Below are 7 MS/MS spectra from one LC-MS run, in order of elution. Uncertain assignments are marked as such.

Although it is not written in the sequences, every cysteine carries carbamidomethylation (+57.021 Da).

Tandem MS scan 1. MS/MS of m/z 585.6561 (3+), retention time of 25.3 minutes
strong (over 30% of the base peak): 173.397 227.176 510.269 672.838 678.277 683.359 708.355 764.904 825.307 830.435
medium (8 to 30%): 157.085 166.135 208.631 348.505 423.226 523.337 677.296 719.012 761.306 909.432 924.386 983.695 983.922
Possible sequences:
* ILIAHGQLPEHELER - 90%
Measured neutral mass: 1753.946 Da
Fragment matches: b2 227.18; y13+++ 510.27; y11++ 672.84; y5 683.36; y12++ 708.36; y13++ 764.90; y7 909.43

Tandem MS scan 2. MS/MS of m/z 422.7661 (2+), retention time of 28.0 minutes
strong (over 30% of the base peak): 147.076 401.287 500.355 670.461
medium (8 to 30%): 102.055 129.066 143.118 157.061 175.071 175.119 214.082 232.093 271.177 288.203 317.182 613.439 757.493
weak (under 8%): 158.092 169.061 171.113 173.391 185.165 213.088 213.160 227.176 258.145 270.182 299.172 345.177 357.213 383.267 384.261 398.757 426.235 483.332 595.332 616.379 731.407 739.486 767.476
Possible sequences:
* SSGLVILR - 99%
Measured neutral mass: 843.518 Da
Fragment matches: GL-CO internal 143.12; a2 147.08; b2-H2O 157.06; y1-NH3 158.09; GL internal 171.11; b2 175.07; y1 175.12; LV-CO internal 185.17; LV internal 213.16; b3-H2O 214.08; IL internal 227.18; b3 232.09; SGL internal 258.15; GLV internal 270.18; y2-NH3 271.18; y2 288.20; a4 317.18; b4 345.18; SGLV internal 357.21; GLVI internal 383.27; y3-NH3 384.26; y3 401.29; b5-H2O 426.24; y4-NH3 483.33; y4 500.36; y5 613.44; y6 670.46; y7-H2O 739.49; y7 757.49

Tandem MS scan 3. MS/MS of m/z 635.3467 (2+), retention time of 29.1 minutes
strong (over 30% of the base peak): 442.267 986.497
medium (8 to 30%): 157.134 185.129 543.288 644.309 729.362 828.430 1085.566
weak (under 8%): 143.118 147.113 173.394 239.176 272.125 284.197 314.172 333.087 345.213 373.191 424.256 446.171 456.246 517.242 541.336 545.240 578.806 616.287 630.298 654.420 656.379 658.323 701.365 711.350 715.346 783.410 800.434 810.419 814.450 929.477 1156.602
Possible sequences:
* LAVGDCLVPPTK - 99%
Measured neutral mass: 1268.679 Da
Fragment matches: y1 147.11; a2 157.13; b2 185.13; VGD internal 272.13; b3 284.20; GDC internal 333.09; y3 345.21; CLV internal 373.19; y4-H2O 424.26; y4 442.27; GDCL internal 446.17; b5 456.25; y5 541.34; y10++ 543.29; y11++ 578.81; y6 654.42; a7 701.37; b7-H2O 711.35; b7 729.36; a8 800.43; b8-H2O 810.42; y7 814.45; b8 828.43; y8 929.48; y9 986.50; y10 1085.57; y11 1156.60

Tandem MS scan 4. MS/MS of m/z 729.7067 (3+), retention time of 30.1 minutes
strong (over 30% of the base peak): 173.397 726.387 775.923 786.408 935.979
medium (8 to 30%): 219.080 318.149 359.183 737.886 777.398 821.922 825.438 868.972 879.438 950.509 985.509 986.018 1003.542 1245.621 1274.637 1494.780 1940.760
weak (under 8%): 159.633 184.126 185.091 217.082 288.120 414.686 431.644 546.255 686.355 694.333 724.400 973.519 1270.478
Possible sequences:
* SEAYSVVGGGDSVAALHQAGLAK - 90%
Measured neutral mass: 2186.098 Da
Fragment matches: b2 217.08; b3 288.12; y7 724.40; y16++ 726.39; y17++ 775.92; y18++ 825.44; y19++ 868.97; y20++ 950.51; y21++ 986.02

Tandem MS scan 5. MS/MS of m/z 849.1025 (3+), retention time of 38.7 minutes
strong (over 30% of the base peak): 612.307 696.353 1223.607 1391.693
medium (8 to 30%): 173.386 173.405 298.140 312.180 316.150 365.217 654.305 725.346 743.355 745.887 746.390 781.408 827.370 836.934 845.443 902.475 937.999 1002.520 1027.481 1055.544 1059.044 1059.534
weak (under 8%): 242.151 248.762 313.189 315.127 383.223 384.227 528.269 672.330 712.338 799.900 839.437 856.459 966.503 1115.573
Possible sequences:
* ESVINEAIQAVPAPVSIDVADDHR - 99%
Measured neutral mass: 2544.286 Da
Fragment matches: IQ internal 242.15; b3-H2O 298.14; y2 312.18; AIQ internal 313.19; b3 316.15; VPAP internal 365.22; AIQA internal 384.23; y11++ 612.31; b6-H2O 654.31; b6 672.33; y13++ 696.35; y6 712.34; b7-H2O 725.35; b7 743.36; y14++ 745.89; y14++ M+1 746.39; y15++ 781.41; y7 827.37; y16-NH3++ 836.93; y16++ 845.44; b8 856.46; b9-H2O 966.50; y9 1027.48; b10 1055.54; y20++ 1059.04; y21++ 1115.57; y11 1223.61; y13 1391.69

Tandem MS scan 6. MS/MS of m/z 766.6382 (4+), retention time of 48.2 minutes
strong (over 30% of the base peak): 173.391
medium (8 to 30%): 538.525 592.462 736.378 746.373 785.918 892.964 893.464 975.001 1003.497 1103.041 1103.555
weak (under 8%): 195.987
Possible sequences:
* DLKEM[+15.9949]LIAEGYDVVADLGRGDEALEAVR - 60%
Measured neutral mass: 3062.524 Da
Fragment matches: y14++ 736.38; b6 746.37; y15++ 785.92; y17++ 892.96; y17++ M+1 893.46; b18++ 975.00; y21++ 1103.04

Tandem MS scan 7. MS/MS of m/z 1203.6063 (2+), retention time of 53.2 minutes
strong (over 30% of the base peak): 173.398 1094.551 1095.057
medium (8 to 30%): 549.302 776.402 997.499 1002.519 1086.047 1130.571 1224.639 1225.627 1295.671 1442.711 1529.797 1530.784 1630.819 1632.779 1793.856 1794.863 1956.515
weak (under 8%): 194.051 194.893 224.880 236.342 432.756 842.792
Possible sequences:
* FAPSPLYTSFAQVYEGVMALSK - 90%
Measured neutral mass: 2405.198 Da
Fragment matches: y5 549.30; b7 776.40; y9 997.50; y18++ 1002.52; y20-NH3++ 1086.05; y20++ 1094.55; y20++ M+1 1095.06; y11 1224.64; y12 1295.67; y13 1442.71; y14 1529.80; y15 1630.82; y16 1793.86; y16 M+1 1794.86

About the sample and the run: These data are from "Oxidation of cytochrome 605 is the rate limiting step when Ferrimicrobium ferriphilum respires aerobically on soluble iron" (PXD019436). Origin (species): Ferrimicrobium acidiphilum DSM 19497. The sample: run type: fraction series; strain: DSM 19497; material: cells; fraction: basic reverse phase fraction 09. The peptides result from digestion with trypsin. The fragmentation method was HCD, and the measurements were made on Orbitrap Fusion.